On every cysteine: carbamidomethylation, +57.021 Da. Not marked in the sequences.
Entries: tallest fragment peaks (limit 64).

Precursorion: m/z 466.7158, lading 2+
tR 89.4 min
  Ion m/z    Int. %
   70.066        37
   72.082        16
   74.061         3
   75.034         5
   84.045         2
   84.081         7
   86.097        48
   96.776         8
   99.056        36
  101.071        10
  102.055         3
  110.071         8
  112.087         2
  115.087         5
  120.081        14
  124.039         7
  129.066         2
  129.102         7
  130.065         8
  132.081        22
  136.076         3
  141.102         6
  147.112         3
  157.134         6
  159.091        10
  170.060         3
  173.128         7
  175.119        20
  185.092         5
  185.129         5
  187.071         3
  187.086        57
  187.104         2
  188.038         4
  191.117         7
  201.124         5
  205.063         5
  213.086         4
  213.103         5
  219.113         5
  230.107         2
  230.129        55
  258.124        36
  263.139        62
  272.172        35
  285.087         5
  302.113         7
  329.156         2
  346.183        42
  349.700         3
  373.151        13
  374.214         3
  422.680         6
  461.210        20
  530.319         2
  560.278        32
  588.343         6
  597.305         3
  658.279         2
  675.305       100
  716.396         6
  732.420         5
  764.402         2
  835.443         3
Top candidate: AWDVDGNR
Match confidence: very strong, 99%
Competing matches: n/a
Formula: C39H57N13O14
Calculated mass: 931.4148 Da
Precursor mass error: +2.4 ppm
Share of listed intensity explained: 42%
Termini: one end was not made by the enzyme
Stretches of unproven order: A1-W2, G6-N7
Ions assigned: 72.08 Imm-V, 112.09 Imm-R-17, 159.09 Imm-W, 175.12 y1, 230.13 a2, 258.12 b2, 302.11 int. WD, 329.16 y3-17, 346.18 y3, 373.15 b3, 422.68 y7-17^2+, 461.21 y4, 560.28 y5, 658.28 y6-17, 675.31 y6

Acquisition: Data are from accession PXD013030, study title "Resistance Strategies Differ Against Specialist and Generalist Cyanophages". Conditions of this sample: organism: Synechococcus; treatment: cyanophage infection. Digestion: trypsin. Which instrument and fragmentation? Q Exactive and HCD.